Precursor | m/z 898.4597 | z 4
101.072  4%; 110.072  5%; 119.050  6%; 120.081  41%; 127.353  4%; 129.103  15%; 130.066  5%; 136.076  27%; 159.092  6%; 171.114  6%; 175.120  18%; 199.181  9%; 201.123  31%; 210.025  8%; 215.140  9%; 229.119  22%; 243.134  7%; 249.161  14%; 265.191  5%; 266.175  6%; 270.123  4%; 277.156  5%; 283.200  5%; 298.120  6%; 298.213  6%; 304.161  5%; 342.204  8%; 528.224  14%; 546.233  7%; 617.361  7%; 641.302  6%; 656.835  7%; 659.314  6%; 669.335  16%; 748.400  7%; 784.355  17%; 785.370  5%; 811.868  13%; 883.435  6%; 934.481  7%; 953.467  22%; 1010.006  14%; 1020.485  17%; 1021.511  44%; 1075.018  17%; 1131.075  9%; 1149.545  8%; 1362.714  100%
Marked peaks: 110.07: imm. H; 120.08: imm. F; 136.08: imm. Y; 159.09: imm. W; 175.12: y1+; 298.12: b2-H2O+; 304.16: y2+; 342.20: internal IEV; 546.23: b4-H2O+; 659.31: b5-H2O+; 669.34: y5+; 784.36: y6+; 811.87: y13++; 883.44: y7+; 953.47: b7+; 1010.01: y17++; 1020.49: y8+; 1131.08: y19++; 1149.55: y9+
Possible peptides:
1) EWFTLYLYTLLELLGIEVNMEHVDVHEER	90%
Mods: none
Elemental formula: C166H248N38O49S
Backbone bonds with an ion: 11 of 28
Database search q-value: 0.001
Stretches of unproven order: E1-L7, Y8-L10, L11-E12, L13-I16, E17-M20, V25-E27

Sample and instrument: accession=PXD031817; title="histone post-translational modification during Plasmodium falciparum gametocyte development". Source organism: Plasmodium falciparum 3D7. Sample details: strain: 3D7; material: gametocytes; extract: acid-extracted histones, in-gel digest. Proteolysis was carried out with trypsin. Instrument of acquisition: Q Exactive Plus.